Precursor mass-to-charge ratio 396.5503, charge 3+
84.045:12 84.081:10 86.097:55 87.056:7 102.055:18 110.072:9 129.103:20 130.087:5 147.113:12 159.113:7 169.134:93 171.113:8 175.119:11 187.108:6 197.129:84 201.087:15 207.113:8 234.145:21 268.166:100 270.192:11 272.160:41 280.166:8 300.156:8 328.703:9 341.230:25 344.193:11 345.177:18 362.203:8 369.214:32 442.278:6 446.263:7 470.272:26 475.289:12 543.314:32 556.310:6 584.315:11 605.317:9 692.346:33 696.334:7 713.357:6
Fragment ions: 147.113 is y1 +K, 234.145 is y2 +S, 362.203 is y3 +Q, 475.289 is y4 +L, 270.192 is b2 +RI, 341.230 is b3 +A, 470.272 is b4 +E, 584.315 is b5 +N, 713.357 is b6 +E, 129.103 is y1-H2O, 130.087 is y1-NH3, 344.193 is y3-H2O, 345.177 is y3-NH3, 696.334 is b6-NH3, 442.278 is a4, 84.045 is immonium E-H2O, 84.081 is immonium K-NH3, 86.097 is immonium L/I, 87.056 is immonium N, 102.055 is immonium E
Leading candidate: RIAENELQSK
ID confidence: confident
Modified residues: none
Theoretical neutral mass: 1186.6306 Da
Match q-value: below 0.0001

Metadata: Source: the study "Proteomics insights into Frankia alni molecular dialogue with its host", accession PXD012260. Organism: Frankia alni ACN14a. Sample details: strain: ACN14a. For digestion, trypsin was used. Recorded on Q Exactive.